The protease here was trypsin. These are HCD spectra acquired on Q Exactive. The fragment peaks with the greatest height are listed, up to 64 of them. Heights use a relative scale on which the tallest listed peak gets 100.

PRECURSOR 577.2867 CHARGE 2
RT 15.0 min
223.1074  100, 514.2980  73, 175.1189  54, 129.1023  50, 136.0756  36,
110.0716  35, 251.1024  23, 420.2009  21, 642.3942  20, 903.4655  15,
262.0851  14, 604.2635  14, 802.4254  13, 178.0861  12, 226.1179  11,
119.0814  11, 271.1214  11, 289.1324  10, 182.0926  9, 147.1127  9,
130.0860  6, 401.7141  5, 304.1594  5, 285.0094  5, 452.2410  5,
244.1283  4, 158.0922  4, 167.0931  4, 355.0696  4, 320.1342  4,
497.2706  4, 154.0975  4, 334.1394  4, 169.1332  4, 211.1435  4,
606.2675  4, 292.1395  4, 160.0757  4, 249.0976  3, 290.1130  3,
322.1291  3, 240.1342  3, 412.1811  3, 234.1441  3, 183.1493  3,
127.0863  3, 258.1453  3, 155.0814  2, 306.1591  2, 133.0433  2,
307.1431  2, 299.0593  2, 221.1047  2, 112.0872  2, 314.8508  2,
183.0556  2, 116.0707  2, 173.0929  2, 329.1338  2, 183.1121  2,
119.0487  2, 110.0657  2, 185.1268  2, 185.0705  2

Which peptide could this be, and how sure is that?
SYTC[Carbamidomethyl]KPLER, 99%

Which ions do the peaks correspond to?
imm R-NH3	112.0872
imm C(cam)	133.0433
imm Y	136.0756
y1-NH3	158.0922
y1	175.1189
internal PL-CO	183.1493
internal PL	211.1435
a2	223.1074
b2	251.1024
internal TC[Carbamidomethyl]	262.0851
internal C[Carbamidomethyl]K	289.1324
y2	304.1594
b3-H2O	334.1394
y6^2	401.7141
y7^2	452.2410
y4-NH3	497.2706
y4	514.2980
y5	642.3942
y6	802.4254
y7	903.4655

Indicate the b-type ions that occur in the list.
b2.

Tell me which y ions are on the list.
y1, y2, y4, y5, y6 and y7.

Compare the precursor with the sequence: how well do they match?
The error is -0.8 ppm relative to the theoretical m/z of 577.2871.

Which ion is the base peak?
Peak m/z 223.1074 -> a2: the first 2 residues (SY), charge 1+, minus CO.